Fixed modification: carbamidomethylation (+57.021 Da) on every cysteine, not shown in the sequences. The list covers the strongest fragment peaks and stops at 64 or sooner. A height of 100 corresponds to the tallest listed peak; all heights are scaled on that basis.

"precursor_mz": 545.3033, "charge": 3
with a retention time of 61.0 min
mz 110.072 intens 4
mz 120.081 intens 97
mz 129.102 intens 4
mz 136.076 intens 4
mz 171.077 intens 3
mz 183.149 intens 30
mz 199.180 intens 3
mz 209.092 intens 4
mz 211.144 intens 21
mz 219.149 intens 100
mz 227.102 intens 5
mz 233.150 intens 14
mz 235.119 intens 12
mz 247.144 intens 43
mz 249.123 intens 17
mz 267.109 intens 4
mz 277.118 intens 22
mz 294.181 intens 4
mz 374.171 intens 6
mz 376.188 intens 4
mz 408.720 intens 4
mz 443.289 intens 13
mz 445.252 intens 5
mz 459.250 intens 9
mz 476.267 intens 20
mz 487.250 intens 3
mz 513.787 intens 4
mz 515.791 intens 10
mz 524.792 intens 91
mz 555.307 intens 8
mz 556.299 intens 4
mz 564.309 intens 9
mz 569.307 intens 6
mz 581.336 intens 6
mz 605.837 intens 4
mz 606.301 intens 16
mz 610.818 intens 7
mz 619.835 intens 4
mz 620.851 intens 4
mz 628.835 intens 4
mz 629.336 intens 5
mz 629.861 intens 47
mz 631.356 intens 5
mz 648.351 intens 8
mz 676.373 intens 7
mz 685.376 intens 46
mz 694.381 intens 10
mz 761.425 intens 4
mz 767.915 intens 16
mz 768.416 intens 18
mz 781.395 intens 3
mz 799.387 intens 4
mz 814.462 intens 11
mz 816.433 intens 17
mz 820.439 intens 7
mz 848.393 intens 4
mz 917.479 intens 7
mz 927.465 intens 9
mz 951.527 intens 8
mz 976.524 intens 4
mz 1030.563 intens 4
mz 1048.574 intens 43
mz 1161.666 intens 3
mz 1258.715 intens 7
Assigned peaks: 233.150 [y2]; 443.289 [y4]; 814.462 [y7]; 951.527 [y8]; 476.267 [y8++]; 1048.574 [y9]; 524.792 [y9++]; 1161.666 [y10]; 581.336 [y10++]; 1258.715 [y11]; 629.861 [y11++]; 694.381 [y12++]; 767.915 [y13++]; 247.144 [b2]; 376.188 [b3]; 820.439 [b7]; 1030.563 [y9-H2O]; 515.791 [y9-H2O++]; 620.851 [y11-H2O++]; 685.376 [y12-H2O++]; 219.149 [a2]; 183.149 [PL-CO internal]; 209.092 [EP-H2O internal]; 211.144 [PL internal]; 227.102 [EP internal]; 235.119 [PH internal]; 249.123 [FE-CO internal]; 267.109 [HE internal]; 277.118 [FE internal]; 374.171 [FEP internal]; 445.252 [PLPH internal]; 606.301 [PHENK internal]; 110.072 [H immonium]; 120.081 [F immonium]; 768.416 [y13++ isotope]
Proposed sequence: VFEPLPHENKPLTL, 0.99
PTMs: none | Chemical formula: C77H120N18O21 | Precursor mass error: +0.3 ppm | Bond coverage: 9 of 13 | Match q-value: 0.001 | Protein match: Cystatin-B (Cstb, P01041) | Organism: Rattus norvegicus | Observed mass: 1632.888 Da | Termini: one end was not made by the enzyme | Order not shown by the fragments: E8-K10, P11-L12, T13-L14

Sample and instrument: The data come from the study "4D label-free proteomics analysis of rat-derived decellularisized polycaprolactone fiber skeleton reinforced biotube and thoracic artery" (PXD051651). Biological source: Rattus norvegicus. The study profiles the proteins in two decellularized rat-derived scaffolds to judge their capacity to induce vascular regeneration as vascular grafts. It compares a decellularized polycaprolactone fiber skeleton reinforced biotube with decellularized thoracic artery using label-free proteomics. Sample conditions: material: decellularized polycaprolactone fiber reinforced biotube. The proteins had been digested by trypsin. The instrument in this experiment was Orbitrap Fusion; ions were fragmented by HCD.